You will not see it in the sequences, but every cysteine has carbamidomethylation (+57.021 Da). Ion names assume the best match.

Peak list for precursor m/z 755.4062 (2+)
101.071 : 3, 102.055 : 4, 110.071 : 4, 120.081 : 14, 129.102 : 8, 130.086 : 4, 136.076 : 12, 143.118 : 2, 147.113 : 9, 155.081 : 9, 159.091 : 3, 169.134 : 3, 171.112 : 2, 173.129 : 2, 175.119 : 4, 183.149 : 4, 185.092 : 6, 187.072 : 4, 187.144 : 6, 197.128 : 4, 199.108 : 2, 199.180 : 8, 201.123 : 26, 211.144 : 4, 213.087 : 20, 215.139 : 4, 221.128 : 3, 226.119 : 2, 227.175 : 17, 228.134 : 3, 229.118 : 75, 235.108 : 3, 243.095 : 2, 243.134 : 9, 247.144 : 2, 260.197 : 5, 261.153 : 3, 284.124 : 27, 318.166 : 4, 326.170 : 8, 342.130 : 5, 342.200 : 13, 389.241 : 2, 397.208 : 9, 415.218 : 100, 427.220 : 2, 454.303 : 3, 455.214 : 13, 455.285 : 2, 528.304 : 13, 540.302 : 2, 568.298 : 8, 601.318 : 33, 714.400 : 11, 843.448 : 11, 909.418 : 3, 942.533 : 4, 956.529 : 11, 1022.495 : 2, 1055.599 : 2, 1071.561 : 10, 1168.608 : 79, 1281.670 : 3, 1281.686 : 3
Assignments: 1168.608 = y10; 229.118 = b2; 601.318 = y5; 201.123 = a2; 213.087 = int. PD; 342.200 = b3; 455.214 = int. EIPD; 843.448 = y7; 714.400 = y6; 956.529 = y8; 1071.561 = y9; 243.134 = int. EI; 147.113 = y1; 129.102 = y1-H2O; 326.170 = int. IPD; 568.298 = int. PDIEL; 185.092 = int. PD-CO; 260.197 = y2; 342.130 = int. PDE; 215.139 = int. EI-CO; 102.055 = immonium E; 130.086 = y1-NH3; 183.149 = int. IP-CO; 211.144 = int. IP; 1281.686 = y11; 389.241 = y3
Possible sequences:
- VEIPDIELPDELK (99%)
Modified residues: none | Chemical formula: C68H112N14O24 | Bonds covered: 10 of 12 | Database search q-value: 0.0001 | Source protein: Titin isoform X1 (ttn.2, A0AC58GHF7) | Order not shown by the fragments: V1-E2, P9-D10

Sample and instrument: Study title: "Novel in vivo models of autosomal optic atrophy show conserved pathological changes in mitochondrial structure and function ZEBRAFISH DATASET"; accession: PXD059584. Sample source (organism): Danio rerio. Conditions of this sample: material: larval heads. Proteins were cut into peptides with trypsin. Instrument used: Q Exactive. Processing: isotope clusters collapsed and converted to charge 1; other peaks left as measured.